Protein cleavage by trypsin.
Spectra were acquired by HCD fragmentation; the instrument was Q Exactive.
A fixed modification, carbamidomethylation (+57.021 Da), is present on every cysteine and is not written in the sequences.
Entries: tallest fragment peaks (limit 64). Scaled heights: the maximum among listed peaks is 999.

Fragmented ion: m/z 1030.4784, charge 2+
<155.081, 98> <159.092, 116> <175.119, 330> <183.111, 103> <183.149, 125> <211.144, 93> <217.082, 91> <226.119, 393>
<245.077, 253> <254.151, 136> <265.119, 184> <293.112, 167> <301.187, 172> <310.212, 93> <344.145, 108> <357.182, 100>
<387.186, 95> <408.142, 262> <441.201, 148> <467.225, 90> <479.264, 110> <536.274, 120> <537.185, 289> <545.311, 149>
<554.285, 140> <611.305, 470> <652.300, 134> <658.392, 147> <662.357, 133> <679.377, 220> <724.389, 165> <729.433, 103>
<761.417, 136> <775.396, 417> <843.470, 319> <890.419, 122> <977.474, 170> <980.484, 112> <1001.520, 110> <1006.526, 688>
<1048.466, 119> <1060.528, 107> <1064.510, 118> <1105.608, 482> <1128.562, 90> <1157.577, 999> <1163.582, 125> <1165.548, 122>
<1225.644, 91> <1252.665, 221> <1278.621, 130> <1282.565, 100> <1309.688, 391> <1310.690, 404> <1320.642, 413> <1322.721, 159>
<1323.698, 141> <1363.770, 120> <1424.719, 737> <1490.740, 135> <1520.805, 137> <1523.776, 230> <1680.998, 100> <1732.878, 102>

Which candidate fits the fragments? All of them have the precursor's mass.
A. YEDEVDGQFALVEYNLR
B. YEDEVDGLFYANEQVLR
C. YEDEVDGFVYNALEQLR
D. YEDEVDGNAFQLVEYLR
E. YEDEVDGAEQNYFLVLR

Chosen: C (YEDEVDGFVYNALEQLR).

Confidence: 90%
Fragment ions: 175.119 y(1); 545.311 y(4); 658.392 y(5); 729.433 y(6); 843.470 y(7); 1006.526 y(8); 1105.608 y(9); 1252.665 y(10); 1309.688 y(11); 1424.719 y(12); 1523.776 y(13); 293.112 b(2); 408.142 b(3); 537.185 b(4); 265.119 a(2); 344.145 internal DEV; 1310.690 y(11) isotope